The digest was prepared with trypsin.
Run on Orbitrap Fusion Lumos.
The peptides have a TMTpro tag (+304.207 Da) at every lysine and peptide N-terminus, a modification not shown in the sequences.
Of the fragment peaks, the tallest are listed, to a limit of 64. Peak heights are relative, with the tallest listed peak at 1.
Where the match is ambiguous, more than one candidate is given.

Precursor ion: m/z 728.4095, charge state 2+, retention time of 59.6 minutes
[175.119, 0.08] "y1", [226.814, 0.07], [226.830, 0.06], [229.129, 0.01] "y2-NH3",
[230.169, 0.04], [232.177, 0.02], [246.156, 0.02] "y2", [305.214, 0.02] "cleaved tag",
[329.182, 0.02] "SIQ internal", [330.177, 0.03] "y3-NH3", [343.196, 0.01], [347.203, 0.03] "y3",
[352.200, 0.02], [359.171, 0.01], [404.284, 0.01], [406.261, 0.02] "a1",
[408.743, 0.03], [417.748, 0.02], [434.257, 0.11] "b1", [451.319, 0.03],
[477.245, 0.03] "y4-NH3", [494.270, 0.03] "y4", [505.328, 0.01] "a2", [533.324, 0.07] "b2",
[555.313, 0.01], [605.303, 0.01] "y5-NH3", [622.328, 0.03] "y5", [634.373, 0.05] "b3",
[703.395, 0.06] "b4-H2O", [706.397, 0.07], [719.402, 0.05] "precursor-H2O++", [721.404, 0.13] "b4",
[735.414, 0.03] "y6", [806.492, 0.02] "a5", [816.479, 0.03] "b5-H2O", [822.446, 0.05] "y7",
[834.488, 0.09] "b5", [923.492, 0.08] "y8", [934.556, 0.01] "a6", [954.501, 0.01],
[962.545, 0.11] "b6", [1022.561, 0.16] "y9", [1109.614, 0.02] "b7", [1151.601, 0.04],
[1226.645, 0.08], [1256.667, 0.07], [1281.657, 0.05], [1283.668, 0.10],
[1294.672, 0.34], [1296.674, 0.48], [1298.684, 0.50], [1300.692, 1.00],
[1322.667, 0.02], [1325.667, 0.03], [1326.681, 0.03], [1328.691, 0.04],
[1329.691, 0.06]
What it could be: {"EVTSIQFTAR": 0.99}
Modifications: only the fixed ones
Chemical formula: C58[13C]7H107N15[15N]2O20
Theoretical neutral mass: 1454.8054 Da
Precursor error: -0.6 ppm
Intensity explained: 30%
Bond coverage: 9 of 9
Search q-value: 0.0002